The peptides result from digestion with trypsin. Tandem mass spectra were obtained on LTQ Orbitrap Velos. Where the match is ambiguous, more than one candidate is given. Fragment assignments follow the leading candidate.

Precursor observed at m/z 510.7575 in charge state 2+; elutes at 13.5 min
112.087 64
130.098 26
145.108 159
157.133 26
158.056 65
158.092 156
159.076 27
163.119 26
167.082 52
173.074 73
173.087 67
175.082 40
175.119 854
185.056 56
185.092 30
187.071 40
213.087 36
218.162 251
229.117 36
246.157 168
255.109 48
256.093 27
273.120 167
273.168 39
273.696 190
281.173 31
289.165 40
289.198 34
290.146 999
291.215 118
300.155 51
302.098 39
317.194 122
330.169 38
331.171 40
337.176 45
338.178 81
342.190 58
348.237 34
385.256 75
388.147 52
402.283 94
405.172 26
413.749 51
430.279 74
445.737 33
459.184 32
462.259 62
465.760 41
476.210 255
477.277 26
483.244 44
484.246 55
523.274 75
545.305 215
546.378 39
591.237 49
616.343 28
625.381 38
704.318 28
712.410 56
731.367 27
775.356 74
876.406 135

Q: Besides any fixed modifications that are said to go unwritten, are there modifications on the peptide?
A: Affirmative: an iTRAQ 4-plex tag on the N-terminus.

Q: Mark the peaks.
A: 112.087 = imm(R-NH3) | 145.108 = whole tag | 158.092 = y1-NH3 | 159.076 = internal DA-CO | 175.119 = y1 | 187.071 = internal DA | 218.162 = a1 | 229.117 = internal LD | 246.157 = b1 | 273.120 = y2-NH3 | 289.198 = a2 | 290.146 = y2 | 300.155 = internal ALD | 302.098 = internal DAD | 317.194 = b2 | 388.147 = y3-NH3 | 402.283 = a3 | 405.172 = y3 | 430.279 = b3 | 459.184 = y4-NH3 | 476.210 = y4 | 545.305 = b4 | 591.237 = y5 | 616.343 = b5 | 704.318 = y6 | 731.367 = b6 | 775.356 = y7

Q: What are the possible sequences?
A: [iTRAQ4plex]-TALDADDR (very strong)